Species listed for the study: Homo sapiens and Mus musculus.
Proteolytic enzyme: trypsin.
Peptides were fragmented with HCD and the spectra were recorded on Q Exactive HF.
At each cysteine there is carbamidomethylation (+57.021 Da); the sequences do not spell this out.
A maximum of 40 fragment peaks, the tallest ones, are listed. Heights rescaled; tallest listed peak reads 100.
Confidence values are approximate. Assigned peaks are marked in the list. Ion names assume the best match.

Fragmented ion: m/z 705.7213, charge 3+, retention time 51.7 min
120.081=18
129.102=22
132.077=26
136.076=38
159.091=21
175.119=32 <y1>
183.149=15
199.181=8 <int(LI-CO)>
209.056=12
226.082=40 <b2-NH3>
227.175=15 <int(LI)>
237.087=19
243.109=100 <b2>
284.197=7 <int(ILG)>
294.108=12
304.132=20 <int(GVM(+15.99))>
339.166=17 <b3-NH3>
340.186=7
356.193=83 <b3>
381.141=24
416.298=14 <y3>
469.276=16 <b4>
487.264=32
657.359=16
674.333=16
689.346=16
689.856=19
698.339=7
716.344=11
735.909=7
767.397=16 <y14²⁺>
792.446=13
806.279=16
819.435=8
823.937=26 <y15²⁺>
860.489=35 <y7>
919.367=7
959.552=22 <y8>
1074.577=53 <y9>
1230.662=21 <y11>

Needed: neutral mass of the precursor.
2114.142 Da, the result of (m/z minus 1.00728) times 3.

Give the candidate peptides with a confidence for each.
NQLILGVM(+15.99)GVDVSLEDIKR
Posterior probability: 99%

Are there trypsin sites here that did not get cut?
Cleavage did not occur after K18; the total is 1.

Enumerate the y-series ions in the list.
y1, y3, y7, y8, y9, y11, y14 and y15.

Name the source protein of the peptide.
Voltage-dependent calcium channel subunit alpha-2/delta-1 (CACNA2D1, P54289, Homo sapiens), residues 481 to 499 (other genes whose proteins hold it: 1).

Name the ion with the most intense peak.
It is b2 at m/z 243.109: the first 2 residues (NQ), charge 1+.